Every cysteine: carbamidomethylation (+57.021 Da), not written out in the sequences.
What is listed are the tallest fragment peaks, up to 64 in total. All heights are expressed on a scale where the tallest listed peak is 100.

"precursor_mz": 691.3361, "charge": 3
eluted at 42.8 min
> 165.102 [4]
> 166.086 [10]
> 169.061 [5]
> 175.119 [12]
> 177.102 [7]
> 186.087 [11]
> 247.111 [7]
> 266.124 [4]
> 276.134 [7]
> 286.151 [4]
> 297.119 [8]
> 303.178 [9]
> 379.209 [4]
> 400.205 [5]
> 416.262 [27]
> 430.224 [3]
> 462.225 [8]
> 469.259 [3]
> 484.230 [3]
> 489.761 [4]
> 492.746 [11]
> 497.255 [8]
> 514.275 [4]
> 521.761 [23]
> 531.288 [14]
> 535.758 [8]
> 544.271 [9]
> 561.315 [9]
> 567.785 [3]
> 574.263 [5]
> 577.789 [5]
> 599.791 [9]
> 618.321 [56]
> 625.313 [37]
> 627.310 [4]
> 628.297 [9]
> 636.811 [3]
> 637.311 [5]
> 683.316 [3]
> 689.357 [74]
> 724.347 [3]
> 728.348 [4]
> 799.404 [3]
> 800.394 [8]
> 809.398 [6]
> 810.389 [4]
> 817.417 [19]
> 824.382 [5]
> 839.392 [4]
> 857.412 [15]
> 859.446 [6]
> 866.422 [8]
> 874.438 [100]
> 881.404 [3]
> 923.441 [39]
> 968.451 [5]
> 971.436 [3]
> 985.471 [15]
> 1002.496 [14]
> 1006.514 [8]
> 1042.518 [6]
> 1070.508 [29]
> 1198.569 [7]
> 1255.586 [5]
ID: VM(+15.99)LHQPSGGFQGQASDIQR, confident
Formula: C87H138N28O29S
Precursor error: -2.0 ppm
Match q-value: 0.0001
Neutral mass: 2070.986 Da
Peaks accounted for:
175.12	y1
186.09	internal QG
247.11	b2
266.12	internal HQ
276.13	internal FQ
286.15	y2-NH3
303.18	y2
379.21	internal LHQ
400.21	y7-H2O++
416.26	y3
462.23	b9++
469.26	a4
492.75	y9-H2O++
497.26	b4
531.29	y4
535.76	b10++
561.32	b5-CH4SO
574.26	internal PSGGFQ
599.79	b11++
618.32	y5
625.31	b5
628.30	b12++
683.32	b13-H2O++
689.36	y6
724.35	y14++
799.40	y7-H2O
800.39	y7-NH3
809.40	b7
817.42	y7
857.41	y8-NH3
859.45	b9-CH4SO
866.42	b8
874.44	y8
923.44	b9
985.47	y9-NH3
1002.50	y9
1006.51	b10-CH4SO
1042.52	a10
1070.51	b10
1198.57	b11
1255.59	b12

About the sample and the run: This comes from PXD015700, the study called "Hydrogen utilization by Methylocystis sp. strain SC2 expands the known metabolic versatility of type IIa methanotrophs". The sample was obtained from Methylocystis hydrogenophila. Experimental condition: strain: SC2; material: cells. Cleaved with trypsin. The instrument in this experiment was Q Exactive.